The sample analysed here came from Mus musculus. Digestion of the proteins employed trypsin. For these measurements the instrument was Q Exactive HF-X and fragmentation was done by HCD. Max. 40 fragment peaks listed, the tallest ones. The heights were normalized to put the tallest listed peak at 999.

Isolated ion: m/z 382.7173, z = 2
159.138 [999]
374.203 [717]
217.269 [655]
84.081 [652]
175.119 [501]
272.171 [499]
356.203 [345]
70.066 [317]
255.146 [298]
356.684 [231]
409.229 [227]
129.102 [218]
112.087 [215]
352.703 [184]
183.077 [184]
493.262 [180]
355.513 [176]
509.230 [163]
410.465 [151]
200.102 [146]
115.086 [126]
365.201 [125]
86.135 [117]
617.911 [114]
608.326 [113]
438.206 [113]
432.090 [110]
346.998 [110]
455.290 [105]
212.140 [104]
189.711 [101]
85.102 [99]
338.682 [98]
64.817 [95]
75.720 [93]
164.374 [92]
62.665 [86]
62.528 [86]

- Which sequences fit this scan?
  RAAGHPR
Assignment confidence: 98%
Could also be: nothing close

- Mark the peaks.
  175.119 -> y(1), 272.171 -> y(2), 409.229 -> y(3), 608.326 -> y(6), 356.203 -> b(4), 493.262 -> b(5), 255.146 -> y(2)-NH3, 374.203 -> precursor-NH3++, 200.102 -> int. AAG, 70.066 -> imm. P, 112.087 -> imm. R-NH3